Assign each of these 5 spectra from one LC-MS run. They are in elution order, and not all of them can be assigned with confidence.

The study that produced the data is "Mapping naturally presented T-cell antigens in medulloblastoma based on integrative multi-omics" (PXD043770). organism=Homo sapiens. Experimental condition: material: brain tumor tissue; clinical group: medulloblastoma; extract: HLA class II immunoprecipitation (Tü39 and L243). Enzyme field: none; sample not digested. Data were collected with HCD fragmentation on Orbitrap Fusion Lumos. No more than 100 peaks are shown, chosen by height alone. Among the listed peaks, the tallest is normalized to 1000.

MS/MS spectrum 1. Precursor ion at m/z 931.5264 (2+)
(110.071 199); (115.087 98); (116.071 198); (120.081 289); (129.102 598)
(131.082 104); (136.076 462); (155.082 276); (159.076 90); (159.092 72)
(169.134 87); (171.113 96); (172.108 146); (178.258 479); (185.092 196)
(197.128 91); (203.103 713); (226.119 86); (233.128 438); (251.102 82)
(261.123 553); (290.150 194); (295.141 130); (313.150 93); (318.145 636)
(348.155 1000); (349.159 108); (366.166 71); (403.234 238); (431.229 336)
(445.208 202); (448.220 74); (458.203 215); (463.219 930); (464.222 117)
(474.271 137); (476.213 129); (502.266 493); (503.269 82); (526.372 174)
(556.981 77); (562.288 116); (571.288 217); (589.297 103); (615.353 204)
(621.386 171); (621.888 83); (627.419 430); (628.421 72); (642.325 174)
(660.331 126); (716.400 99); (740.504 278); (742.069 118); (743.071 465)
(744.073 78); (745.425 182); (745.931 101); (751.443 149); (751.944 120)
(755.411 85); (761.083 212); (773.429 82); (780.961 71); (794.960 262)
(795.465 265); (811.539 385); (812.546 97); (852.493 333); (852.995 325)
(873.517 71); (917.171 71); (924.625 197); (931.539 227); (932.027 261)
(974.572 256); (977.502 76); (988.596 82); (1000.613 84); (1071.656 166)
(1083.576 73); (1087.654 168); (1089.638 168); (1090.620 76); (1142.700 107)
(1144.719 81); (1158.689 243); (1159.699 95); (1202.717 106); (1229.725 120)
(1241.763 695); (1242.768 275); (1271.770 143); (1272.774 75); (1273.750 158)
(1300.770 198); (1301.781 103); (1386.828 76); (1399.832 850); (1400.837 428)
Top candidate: SAPGYLAITKKVAVPYSP
Certainty: 0.99
Theoretical neutral mass: 1861.0349 Da
Mass error: +1.8 ppm
Measured neutral mass: 1861.038 Da
Order taken from the database: S1-A2, P3-G4, T9-V12
Matched peaks: {"116.071": "y1", "203.103": "y2", "366.166": "y3", "463.219": "y4", "562.288": "y5", "1089.638": "y10", "1202.717": "y11", "1273.750": "y12", "1386.828": "y13", "852.493": "y16^2", "159.076": "b2", "313.150": "b4", "476.213": "b5", "589.297": "b6", "660.331": "b7", "773.429": "b8", "1229.725": "b12", "1300.770": "b13", "1399.832": "b14", "185.092": "y2-H2O", "348.155": "y3-H2O", "445.208": "y4-H2O", "794.960": "y15-H2O^2", "295.141": "b4-H2O", "458.203": "b5-H2O", "571.288": "b6-H2O", "642.325": "b7-H2O", "755.411": "b8-H2O", "131.082": "a2", "448.220": "a5", "745.425": "a8", "1272.774": "a13", "226.119": "APG internal", "318.145": "PGY internal", "431.229": "PGYL internal", "502.266": "PGYLA internal", "615.353": "PGYLAI internal", "136.076": "immonium Y", "349.159": "y3-H2O iso1", "464.222": "y4 iso1", "503.269": "PGYLA internal iso1", "795.465": "y15-H2O^2 iso1", "852.995": "y16^2 iso1", "1301.781": "b13 iso1", "1400.837": "b14 iso1"}

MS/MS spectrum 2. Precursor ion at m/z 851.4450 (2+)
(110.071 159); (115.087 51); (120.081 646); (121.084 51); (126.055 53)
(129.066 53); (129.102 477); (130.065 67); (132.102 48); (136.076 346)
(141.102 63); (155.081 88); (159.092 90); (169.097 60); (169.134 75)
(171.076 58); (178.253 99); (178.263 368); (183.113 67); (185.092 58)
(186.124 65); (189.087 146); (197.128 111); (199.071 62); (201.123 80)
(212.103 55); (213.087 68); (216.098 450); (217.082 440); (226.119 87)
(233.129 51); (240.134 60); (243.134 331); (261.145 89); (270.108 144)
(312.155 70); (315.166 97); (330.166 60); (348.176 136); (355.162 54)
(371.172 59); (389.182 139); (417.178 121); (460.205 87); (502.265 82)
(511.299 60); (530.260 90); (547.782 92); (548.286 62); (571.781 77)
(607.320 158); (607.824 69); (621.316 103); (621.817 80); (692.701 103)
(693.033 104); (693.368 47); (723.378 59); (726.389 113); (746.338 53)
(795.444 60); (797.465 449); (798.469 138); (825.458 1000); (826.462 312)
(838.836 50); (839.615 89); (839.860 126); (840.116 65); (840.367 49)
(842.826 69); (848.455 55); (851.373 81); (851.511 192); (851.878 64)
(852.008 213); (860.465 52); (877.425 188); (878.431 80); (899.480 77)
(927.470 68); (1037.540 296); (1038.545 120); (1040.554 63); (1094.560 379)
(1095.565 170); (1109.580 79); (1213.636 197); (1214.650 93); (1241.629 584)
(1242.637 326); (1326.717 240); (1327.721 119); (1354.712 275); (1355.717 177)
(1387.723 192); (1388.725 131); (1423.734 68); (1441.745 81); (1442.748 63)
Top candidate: TNVPRASVPDGFLSEL
Certainty: 0.99
Theoretical neutral mass: 1700.8733 Da
Mass error: +1.2 ppm
Measured neutral mass: 1700.875 Da
Order taken from the database: T1-N2, P4-S7, P9-D10
Matched peaks: {"132.102": "y1", "261.145": "y2", "348.176": "y3", "877.425": "y8", "1387.723": "y13", "216.098": "b2", "315.166": "b3", "726.389": "b7", "825.458": "b8", "1037.540": "b10", "1094.560": "b11", "547.782": "b11^2", "1241.629": "b12", "621.316": "b12^2", "1354.712": "b13", "1441.745": "b14", "243.134": "y2-H2O", "330.166": "y3-H2O", "199.071": "b2-NH3", "1423.734": "b14-H2O", "797.465": "a8", "1213.636": "a12", "1326.717": "a13", "169.134": "VP-CO internal", "183.113": "LS-H2O internal", "185.092": "PD-CO internal", "189.087": "SE-CO internal", "197.128": "VP internal", "201.123": "LS internal", "213.087": "PD internal", "217.082": "SE internal", "270.108": "PDG internal", "312.155": "VPD internal", "417.178": "PDGF internal", "511.299": "PRASV internal", "530.260": "PDGFL internal", "120.081": "immonium F", "121.084": "immonium F iso1", "548.286": "b11^2 iso1", "621.817": "b12^2 iso1", "798.469": "a8 iso1", "826.462": "b8 iso1", "878.431": "y8 iso1", "1038.545": "b10 iso1", "1095.565": "b11 iso1", "1214.650": "a12 iso1", "1242.637": "b12 iso1", "1327.721": "a13 iso1", "1355.717": "b13 iso1", "1388.725": "y13 iso1", "1442.748": "b14 iso1"}

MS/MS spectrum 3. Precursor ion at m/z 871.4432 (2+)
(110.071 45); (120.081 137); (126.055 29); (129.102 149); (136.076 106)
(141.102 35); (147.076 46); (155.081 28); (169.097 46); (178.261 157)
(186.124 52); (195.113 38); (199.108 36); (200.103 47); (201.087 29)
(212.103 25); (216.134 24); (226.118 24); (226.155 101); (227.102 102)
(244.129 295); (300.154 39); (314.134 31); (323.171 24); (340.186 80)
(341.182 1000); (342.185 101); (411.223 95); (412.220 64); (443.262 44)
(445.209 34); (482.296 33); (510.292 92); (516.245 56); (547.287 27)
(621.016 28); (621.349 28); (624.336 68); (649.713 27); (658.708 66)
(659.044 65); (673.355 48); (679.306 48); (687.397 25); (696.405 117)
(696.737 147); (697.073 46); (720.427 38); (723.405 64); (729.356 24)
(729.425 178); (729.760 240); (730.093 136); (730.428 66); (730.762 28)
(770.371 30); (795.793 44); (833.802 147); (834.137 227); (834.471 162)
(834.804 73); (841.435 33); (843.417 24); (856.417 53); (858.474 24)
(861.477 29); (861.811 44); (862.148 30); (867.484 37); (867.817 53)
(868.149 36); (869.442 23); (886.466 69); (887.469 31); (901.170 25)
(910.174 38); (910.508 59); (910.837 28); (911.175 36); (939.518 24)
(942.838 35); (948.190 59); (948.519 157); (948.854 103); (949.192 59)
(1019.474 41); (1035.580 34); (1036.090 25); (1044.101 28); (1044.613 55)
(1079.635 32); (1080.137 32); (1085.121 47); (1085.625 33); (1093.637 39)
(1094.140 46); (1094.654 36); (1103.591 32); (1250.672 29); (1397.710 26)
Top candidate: NVPEIAVYPAFEAPPQ
Certainty: 0.99
Theoretical neutral mass: 1740.8723 Da
Mass error: -0.3 ppm
Measured neutral mass: 1740.872 Da
Order taken from the database: N1-A6, P9-E12
Matched peaks: {"147.076": "y1", "244.129": "y2", "341.182": "y3", "412.220": "y4", "856.417": "y8", "1019.474": "y9", "624.336": "b6", "723.405": "b7", "886.466": "b8", "226.118": "y2-H2O", "227.102": "y2-NH3", "323.171": "y3-H2O", "869.442": "b8-NH3", "186.124": "a2", "858.474": "a8", "340.186": "PEI internal", "411.223": "PEIA internal", "445.209": "PAFE internal", "510.292": "PEIAV internal", "516.245": "PAFEA internal", "673.355": "PEIAVY internal", "120.081": "immonium F", "136.076": "immonium Y", "342.185": "y3 iso1", "887.469": "b8 iso1"}

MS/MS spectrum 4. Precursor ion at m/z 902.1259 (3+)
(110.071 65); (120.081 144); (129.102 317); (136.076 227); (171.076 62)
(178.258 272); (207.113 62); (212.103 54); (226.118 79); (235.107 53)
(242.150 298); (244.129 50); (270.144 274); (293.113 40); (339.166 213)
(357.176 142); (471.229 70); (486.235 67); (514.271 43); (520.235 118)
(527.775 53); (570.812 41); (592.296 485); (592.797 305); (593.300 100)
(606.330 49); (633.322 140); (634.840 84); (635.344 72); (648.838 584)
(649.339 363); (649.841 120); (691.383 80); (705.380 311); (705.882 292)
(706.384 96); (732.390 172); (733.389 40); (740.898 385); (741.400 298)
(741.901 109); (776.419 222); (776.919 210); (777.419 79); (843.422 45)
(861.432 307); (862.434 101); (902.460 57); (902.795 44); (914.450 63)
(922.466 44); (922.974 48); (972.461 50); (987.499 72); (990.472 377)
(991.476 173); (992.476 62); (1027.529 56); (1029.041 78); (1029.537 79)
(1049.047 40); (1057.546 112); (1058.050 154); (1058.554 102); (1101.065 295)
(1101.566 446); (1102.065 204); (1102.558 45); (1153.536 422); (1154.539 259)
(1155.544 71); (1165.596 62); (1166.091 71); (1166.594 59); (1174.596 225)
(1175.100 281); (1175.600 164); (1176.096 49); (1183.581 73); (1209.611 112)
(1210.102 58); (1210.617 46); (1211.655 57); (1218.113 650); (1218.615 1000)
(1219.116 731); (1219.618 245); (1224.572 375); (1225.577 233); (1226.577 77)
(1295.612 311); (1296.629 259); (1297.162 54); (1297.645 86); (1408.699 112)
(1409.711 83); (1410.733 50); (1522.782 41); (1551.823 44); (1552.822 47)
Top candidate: [Acetyl]-AGVSFSGHRLELLAAYEEVIREES
Certainty: 0.99
Theoretical neutral mass: 2703.3504 Da
Mass error: +2.0 ppm
Measured neutral mass: 2703.356 Da
Order taken from the database: A1-G2, H8-R9, R21-S24
Matched peaks: {"520.235": "y4", "633.322": "y5", "732.390": "y6", "861.432": "y7", "990.472": "y8", "1153.536": "y9", "1224.572": "y10", "1295.612": "y11", "1408.699": "y12", "1029.041": "y17^2", "1057.546": "y18^2", "1101.065": "y19^2", "1174.596": "y20^2", "1218.113": "y21^2", "171.076": "b2", "270.144": "b3", "357.176": "b4", "471.229": "b9^2", "527.775": "b10^2", "1183.581": "b11", "592.296": "b11^2", "648.838": "b12^2", "705.380": "b13^2", "740.898": "b14^2", "1551.823": "b15", "776.419": "b15^2", "922.466": "b17^2", "843.422": "y7-H2O", "972.461": "y8-H2O", "339.166": "b4-H2O", "486.235": "b5-H2O", "1027.529": "b19-H2O^2", "242.150": "a3", "207.113": "SF-CO internal", "226.118": "GVS-H2O internal", "235.107": "SF internal", "244.129": "GVS internal", "293.113": "YE internal", "110.071": "immonium H", "120.081": "immonium F", "136.076": "immonium Y", "592.797": "b11^2 iso1", "593.300": "b11^2 iso2", "649.339": "b12^2 iso1", "649.841": "b12^2 iso2", "705.882": "b13^2 iso1", "706.384": "b13^2 iso2", "733.389": "y6 iso1", "741.400": "b14^2 iso1", "741.901": "b14^2 iso2", "776.919": "b15^2 iso1", "777.419": "b15^2 iso2", "862.434": "y7 iso1", "922.974": "b17^2 iso1", "991.476": "y8 iso1", "992.476": "y8 iso2", "1029.537": "y17^2 iso1", "1058.050": "y18^2 iso1", "1058.554": "y18^2 iso2", "1101.566": "y19^2 iso1", "1102.065": "y19^2 iso2", "1102.558": "y19^2 iso3", "1154.539": "y9 iso1", "1155.544": "y9 iso2", "1175.100": "y20^2 iso1", "1175.600": "y20^2 iso2", "1176.096": "y20^2 iso3", "1218.615": "y21^2 iso1", "1219.116": "y21^2 iso2", "1219.618": "y21^2 iso3", "1225.577": "y10 iso1", "1226.577": "y10 iso2", "1409.711": "y12 iso1", "1552.822": "b15 iso1"}

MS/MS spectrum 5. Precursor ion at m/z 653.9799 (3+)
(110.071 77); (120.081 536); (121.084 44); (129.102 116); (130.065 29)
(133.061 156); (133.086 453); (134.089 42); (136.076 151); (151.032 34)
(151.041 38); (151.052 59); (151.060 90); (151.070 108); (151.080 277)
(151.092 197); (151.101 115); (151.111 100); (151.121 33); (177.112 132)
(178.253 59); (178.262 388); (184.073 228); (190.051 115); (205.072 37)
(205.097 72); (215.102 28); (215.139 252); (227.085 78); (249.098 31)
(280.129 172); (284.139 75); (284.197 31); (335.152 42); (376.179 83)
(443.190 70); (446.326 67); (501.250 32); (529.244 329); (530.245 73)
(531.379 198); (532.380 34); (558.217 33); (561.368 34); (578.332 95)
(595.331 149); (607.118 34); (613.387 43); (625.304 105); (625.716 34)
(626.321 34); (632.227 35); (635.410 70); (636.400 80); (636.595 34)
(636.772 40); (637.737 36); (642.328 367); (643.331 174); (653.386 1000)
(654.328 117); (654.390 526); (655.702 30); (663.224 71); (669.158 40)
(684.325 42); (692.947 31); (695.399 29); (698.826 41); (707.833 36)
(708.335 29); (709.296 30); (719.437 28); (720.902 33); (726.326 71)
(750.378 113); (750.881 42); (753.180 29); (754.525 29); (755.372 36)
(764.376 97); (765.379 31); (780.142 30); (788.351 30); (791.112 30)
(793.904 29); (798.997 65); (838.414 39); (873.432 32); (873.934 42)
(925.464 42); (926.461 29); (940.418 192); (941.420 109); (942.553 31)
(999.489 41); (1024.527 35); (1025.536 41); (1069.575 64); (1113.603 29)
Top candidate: M[Oxidation]PGNIIPWVDNNVDVFGG
Certainty: 0.80
Next best: MP[Oxidation]GNIIPWVDNNVDVFGG, 0.10
These differ only in where the modification sits.
Measured neutral mass: 1958.918 Da
Matched peaks, assuming the first: {"133.061": "y2", "280.129": "y3", "529.244": "b5", "642.328": "b6", "925.464": "b8", "1024.527": "b9", "227.085": "b2-H2O", "578.332": "b6-CH4SO", "625.304": "b6-NH3", "501.250": "a5", "443.190": "VDNN internal", "726.326": "PWVDNN internal", "120.081": "immonium F", "121.084": "immonium F iso1", "530.245": "b5 iso1", "643.331": "b6 iso1", "926.461": "b8 iso1", "1025.536": "b9 iso1"}